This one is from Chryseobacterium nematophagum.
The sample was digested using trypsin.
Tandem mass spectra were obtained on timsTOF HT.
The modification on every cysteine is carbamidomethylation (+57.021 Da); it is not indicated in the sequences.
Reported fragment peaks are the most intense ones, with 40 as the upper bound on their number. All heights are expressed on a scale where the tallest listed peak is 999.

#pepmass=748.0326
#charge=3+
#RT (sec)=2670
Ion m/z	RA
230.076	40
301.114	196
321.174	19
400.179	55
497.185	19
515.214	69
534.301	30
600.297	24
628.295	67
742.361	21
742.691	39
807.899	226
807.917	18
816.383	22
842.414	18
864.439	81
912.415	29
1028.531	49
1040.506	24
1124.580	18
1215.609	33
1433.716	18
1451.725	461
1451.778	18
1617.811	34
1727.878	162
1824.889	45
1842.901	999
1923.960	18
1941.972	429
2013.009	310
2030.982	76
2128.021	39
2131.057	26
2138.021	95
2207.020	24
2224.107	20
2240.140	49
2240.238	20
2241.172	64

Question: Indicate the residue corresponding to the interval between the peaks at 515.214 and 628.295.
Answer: The observed gap, 113.081, agrees with the residue mass of leucine or isoleucine (L/I), 113.084.

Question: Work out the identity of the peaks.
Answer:
321.174  y3 +SSK
912.415  y8
1040.506  y9 +K
1451.725  y13
807.899  y14^2 +Y
1727.878  y15 +I
864.439  y15^2
1842.901  y16 +D
1941.972  y17 +V
2013.009  y18 +A
2128.021  y19 +D
230.076  b2 +ND
301.114  b3 +A
400.179  b4 +V
515.214  b5 +D
628.295  b6 +I
1433.716  y13-H2O
1824.889  y16-H2O
1923.960  y17-H2O
600.297  a6
742.361  prec-NH3^3
742.691  prec-NH3^3 isotope

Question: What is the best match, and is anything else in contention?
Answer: NDAVDIYPSQVKDMMTISSK
Match confidence: firm, 99%

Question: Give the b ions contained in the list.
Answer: b2, b3, b4, b5 and b6.

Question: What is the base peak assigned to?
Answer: m/z 1842.901, ion y16, the last 16 residues (DIYPSQVKDMMTISSK), charge 1+.